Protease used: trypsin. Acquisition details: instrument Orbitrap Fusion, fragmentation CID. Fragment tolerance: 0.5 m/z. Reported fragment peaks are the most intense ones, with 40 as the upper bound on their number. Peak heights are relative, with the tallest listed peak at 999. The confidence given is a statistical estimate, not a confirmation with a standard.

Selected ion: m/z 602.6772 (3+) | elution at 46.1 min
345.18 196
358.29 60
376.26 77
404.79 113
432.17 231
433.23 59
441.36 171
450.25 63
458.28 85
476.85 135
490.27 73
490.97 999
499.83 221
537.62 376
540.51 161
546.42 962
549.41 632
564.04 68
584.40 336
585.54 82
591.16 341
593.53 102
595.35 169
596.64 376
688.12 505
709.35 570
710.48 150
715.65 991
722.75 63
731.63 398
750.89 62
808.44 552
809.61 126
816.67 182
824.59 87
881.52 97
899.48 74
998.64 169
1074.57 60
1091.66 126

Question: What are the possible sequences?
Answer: [TMT6plex]-LLQMPSVVNYSGLR
Certainty: 99%

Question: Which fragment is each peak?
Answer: 345.18 (y3), 432.17 (y4), 595.35 (y5), 709.35 (y6), 808.44 (y7), 404.79 (y7++), 1091.66 (y10), 546.42 (y10++), 584.40 (b3), 358.29 (b4++), 899.48 (b6), 450.25 (b6++), 998.64 (b7), 499.83 (b7++), 549.41 (b8++), 688.12 (b10++), 731.63 (b11++), 816.67 (b13++), 1074.57 (y10-NH3), 881.52 (b6-H2O), 490.97 (b7-H2O++), 540.51 (b8-H2O++), 750.89 (b12-H2O++), 596.64 (parent-H2O+++), 433.23 (y4 isotope), 585.54 (b3 isotope), 710.48 (y6 isotope), 809.61 (y7 isotope)

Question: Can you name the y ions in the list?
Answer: y3, y4, y5, y6, y7 and y10.

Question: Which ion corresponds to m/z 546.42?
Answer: Peak m/z 546.42 -> y10++: the last 10 residues (PSVVNYSGLR), charge 2+.

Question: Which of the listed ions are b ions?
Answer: b3, b4, b6, b7, b8, b10, b11 and b13.